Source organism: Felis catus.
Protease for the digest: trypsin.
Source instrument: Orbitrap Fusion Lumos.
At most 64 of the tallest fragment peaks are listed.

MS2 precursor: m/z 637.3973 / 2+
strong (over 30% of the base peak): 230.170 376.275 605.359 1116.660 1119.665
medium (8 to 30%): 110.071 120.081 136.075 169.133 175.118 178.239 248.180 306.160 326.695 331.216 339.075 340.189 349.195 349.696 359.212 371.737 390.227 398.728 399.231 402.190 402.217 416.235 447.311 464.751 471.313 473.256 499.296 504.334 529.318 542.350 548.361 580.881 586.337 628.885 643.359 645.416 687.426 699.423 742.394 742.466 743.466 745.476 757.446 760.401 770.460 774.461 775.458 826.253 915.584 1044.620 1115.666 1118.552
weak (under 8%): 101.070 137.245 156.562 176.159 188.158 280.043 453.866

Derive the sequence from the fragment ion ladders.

The precursor sits at m/z 637.3973 with charge 2+, so the neutral mass is 1272.780 Da.

Reading the y ions from the C-terminus, with water plus a proton (19.018) as the start:
y1 376.275: +357.257 = K(+229.16)
y2 504.334: +128.059 = Q
y(n) 745.476: +241.142 = maybe L/I + Q; order not shown
y(n) 915.584: +170.108 = maybe A + V, or G + L/I; order not shown
Interval from the last y ion to the full peptide (MH+): 358.20 = E with the terminal +229.16

b ions, from the N-terminus, starting at a proton (1.007):
b1 359.212: +358.205 = E with the terminal +229.16
b2 416.235: +57.023 = G
b3 529.318: +113.083 = L/I
b4 586.337: +57.019 = G
b5 699.423: +113.086 = L/I
b6 770.460: +71.037 = A
Interval from the last b ion to the full peptide (MH+ less H2O): 485.32 = maybe K(+229.16) + Q; order not shown

The matched sequence, (tmt)-EGLGLAQK(tmt), has a theoretical mass of 1272.781 Da. Caveat: nothing in these steps tells L from I.

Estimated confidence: 99%
Fragment ions: 101.070 imm. Q | 230.170 whole tag | 331.216 a1 | 359.212 b1 | 376.275 y1 | 416.235 b2 | 504.334 y2 | 529.318 b3 | 586.337 b4 | 628.885 precursor-NH3++ | 699.423 b5 | 742.466 a6 | 745.476 y5 | 770.460 b6 | 915.584 y7